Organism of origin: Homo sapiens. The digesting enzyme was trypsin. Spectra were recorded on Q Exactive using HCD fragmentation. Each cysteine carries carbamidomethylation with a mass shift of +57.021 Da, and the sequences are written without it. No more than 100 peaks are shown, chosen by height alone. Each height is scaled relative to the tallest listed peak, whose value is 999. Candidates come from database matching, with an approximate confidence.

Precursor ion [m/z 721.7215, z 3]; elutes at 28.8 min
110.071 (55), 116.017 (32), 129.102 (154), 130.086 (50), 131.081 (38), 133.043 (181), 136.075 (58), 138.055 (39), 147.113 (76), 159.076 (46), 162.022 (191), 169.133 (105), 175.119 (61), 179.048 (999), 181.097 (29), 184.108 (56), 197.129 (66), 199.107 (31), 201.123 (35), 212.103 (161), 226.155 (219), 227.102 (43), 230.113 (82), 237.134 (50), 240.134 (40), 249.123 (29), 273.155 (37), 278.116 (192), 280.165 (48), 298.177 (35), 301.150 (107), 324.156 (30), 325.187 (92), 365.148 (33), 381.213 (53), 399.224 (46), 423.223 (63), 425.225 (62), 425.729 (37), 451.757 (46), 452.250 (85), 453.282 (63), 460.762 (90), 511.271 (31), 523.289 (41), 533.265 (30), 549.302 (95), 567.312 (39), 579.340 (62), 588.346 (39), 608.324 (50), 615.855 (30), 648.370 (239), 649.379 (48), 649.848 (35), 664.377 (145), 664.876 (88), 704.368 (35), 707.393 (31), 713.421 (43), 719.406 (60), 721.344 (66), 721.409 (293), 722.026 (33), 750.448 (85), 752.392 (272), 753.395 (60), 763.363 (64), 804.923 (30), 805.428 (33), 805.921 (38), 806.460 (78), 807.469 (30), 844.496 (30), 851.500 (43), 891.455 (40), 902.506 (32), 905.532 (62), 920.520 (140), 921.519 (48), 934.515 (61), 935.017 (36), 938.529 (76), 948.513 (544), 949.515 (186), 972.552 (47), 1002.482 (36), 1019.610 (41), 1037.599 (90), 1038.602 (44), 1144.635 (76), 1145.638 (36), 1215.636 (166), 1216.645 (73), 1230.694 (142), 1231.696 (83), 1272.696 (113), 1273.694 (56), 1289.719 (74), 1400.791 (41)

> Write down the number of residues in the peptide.
The peptide is 21 residues long.

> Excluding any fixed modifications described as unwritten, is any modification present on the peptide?
None to report.

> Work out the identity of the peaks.
179.048 y1, 948.513 b10, 752.392 b8, 648.370 int. PKPEPV, 226.155 int. PK, 278.116 y2, 949.515 b10 13C, 133.043 C(cam) immonium, 1215.636 y11, 212.103 b3-H2O, 920.520 a10, 1272.696 b13, 301.150 b4, 169.133 int. PV-CO, 549.302 int. PKPEP, 325.187 int. PVQ, 452.250 int. PKPE, 230.113 b3, 1144.635 b12, 1216.645 y11 13C, 197.129 int. PV, 763.363 y7, 423.223 int. PEPV, 453.282 int. PVQK, 425.225 b9^2+, 934.515 b19-H2O^2+, 753.395 b8 13C, 1273.694 b13 13C, 608.324 y11^2+, 921.519 a10 13C, 280.165 int. PTV-H2O, 649.379 int. PKPEPV 13C, 399.224 int. PTVT, 159.076 b2, 227.102 int. PE, 1400.791 b14, 523.289 b11^2+, 891.455 y8, 240.134 int. AAP, 131.081 a2, 273.155 a4, 425.729 b9^2+ 13C, 1145.638 b12 13C, 935.017 b19-H2O^2+ 13C, 1002.482 y9-NH3, 201.123 int. TV, 298.177 int. PTV, 365.148 y3, 199.107 int. PT, 324.156 int. PEP, 181.097 int. PT-H2O

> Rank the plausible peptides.
ASAAPKPEPVPVQKPTVTSVC (firm, 99%)